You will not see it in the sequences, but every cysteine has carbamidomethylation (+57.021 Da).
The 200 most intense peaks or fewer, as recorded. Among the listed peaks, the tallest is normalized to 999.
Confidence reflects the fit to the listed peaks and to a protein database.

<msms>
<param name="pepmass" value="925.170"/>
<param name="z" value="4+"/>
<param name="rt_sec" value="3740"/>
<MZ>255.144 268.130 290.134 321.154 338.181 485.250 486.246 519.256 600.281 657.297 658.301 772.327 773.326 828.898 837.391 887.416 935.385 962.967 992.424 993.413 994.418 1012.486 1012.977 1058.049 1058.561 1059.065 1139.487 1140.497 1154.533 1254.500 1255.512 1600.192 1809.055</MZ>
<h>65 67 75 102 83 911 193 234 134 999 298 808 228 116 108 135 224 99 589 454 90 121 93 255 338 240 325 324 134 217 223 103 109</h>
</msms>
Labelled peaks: no assignments
Peptide call: unassigned
Precursor neutral mass: 3696.651 Da

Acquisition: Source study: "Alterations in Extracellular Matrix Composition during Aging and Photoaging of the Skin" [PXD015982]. Sample conditions: organism: Homo sapiens; material: skin, hip; extract: insoluble ECM fraction (CNBr digest). For digestion, trypsin was used. Instrument of acquisition: LTQ Orbitrap Velos.